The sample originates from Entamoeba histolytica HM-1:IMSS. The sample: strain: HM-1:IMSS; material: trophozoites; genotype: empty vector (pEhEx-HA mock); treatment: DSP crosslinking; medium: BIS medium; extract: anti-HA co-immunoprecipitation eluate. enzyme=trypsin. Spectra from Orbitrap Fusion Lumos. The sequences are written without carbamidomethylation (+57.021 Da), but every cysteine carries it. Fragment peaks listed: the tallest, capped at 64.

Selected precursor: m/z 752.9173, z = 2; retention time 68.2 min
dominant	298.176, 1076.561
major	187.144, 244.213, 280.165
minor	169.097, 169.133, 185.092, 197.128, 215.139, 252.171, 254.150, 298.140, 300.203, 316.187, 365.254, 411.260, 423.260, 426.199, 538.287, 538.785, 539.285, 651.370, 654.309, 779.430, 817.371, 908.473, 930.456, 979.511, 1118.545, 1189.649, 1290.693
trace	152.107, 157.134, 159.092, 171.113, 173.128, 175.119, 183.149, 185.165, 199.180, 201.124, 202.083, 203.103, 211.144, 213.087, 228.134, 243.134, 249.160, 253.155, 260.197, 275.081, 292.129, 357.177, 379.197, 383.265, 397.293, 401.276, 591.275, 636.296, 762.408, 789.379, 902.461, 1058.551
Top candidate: LTTLPAEQLDYLK
Reliability: very high, 99%
PTMs: none; Molecular formula: C69H113N15O22; Mass error: +1.1 ppm; Intensity explained: 69%; Backbone bonds with an ion: 10 of 12; Protein: Metal dependent hydrolase, putative (EHI_054690, C4M2I8); Residues: 34-46; Protein's organism: Entamoeba histolytica; Measured neutral mass: 1503.820 Da; Stretches of unproven order: L1-T2, L12-K13
Ions assigned: y2 (260.197); y3 (423.260); y4 (538.287); y5 (651.370); y6 (779.430); y7 (908.473); y8 (979.511); y9 (1076.561); y9(2+) (538.785); y10 (1189.649); y11 (1290.693); b2 (215.139); b3 (316.187); y6-NH3 (762.408); y9-H2O (1058.551); b2-H2O (197.128); b3-H2O (298.176); b4-H2O (411.260); a2 (187.144); int(PA) (169.097); int(LP-CO) (183.149); int(TT-H2O) (185.092); int(TT) (203.103); int(LP) (211.144); int(PAE) (298.140); int(QLD) (357.177); int(PAEQ) (426.199); int(PAEQL) (539.285); int(PAEQLD) (654.309)